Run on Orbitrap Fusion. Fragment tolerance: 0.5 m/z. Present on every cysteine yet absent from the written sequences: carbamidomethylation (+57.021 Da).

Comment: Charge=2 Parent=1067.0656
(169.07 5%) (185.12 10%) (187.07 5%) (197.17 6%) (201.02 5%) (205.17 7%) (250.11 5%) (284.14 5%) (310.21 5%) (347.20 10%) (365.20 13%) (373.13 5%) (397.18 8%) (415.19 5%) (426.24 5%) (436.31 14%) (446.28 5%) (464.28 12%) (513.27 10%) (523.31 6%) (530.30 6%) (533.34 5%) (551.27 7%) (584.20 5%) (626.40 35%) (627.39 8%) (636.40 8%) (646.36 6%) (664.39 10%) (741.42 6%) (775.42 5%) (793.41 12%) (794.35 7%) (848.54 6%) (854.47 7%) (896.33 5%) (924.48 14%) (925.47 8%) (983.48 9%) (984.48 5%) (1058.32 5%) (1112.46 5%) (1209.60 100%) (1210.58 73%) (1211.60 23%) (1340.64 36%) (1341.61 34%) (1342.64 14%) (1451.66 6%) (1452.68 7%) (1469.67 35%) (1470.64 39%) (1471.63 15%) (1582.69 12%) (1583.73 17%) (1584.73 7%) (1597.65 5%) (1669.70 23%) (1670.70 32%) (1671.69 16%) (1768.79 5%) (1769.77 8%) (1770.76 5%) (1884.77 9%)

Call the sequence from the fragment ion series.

Neutral mass 2132.117 Da (precursor m/z 1067.0656, 2+).

Take water plus a proton (19.018) as the start and read the y series from the C-terminus:
y ion 185.12: +166.10 = a gap, not read here
y ion 426.24: +241.12 = possibly K/Q + L/I (order not shown)
y ion 513.27: +87.03 = S
y ion 626.40: +113.13 = L/I
y ion 741.42: +115.02 = D
y ion 854.47: +113.05 = L/I
y ion 983.48: +129.01 = E
y ion 1112.46: +128.98 = E
y ion 1209.60: +97.14 = P
y ion 1340.64: +131.04 = M
y ion 1469.67: +129.03 = E
y ion 1582.69: +113.02 = L/I
y ion 1669.70: +87.01 = S
y ion 1768.79: +99.09 = V
Subtract the last y ion from the whole peptide (MH+): 364.33 = a gap, not read here

b series | from N-terminus | start H+ (1.007):
b ion 250.11: +249.10 = a gap, not read here
b ion 365.20: +115.09 = D
b ion 464.28: +99.08 = V
b ion 551.27: +86.99 = S
b ion 664.39: +113.12 = L/I
b ion 793.41: +129.02 = E
b ion 924.48: +131.07 = M

From these steps alone: (249.10 Da)DVSLEMPEELDLS(241.12 Da)(166.10 Da). Any L could be I.

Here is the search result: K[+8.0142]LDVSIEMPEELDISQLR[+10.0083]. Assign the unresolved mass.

249.10: K[+8.0142]L, 249.193 by calculation
241.12: QL, 241.143 by calculation
166.10: R[+10.0083], 166.109 by calculation
Whole peptide: calculated 2132.115 Da, measured 2132.117.

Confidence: 99%
Ion assignments: 185.12 = y1, 426.24 = y3, 513.27 = y4, 626.40 = y5, 741.42 = y6, 854.47 = y7, 983.48 = y8, 1112.46 = y9, 1209.60 = y10, 1340.64 = y11, 1469.67 = y12, 1582.69 = y13, 1669.70 = y14, 1768.79 = y15, 250.11 = b2, 365.20 = b3, 464.28 = b4, 551.27 = b5, 664.39 = b6, 793.41 = b7, 924.48 = b8, 1451.66 = y12-18, 1452.68 = y12-17, 347.20 = b3-18, 446.28 = b4-18, 533.34 = b5-18, 646.36 = b6-18, 775.42 = b7-18, 436.31 = a4, 523.31 = a5, 636.40 = a6, 896.33 = a8, 627.39 = y5 M+1, 794.35 = b7 M+1, 925.47 = b8 M+1, 984.48 = y8 M+1, 1210.58 = y10 M+1, 1341.61 = y11 M+1, 1470.64 = y12 M+1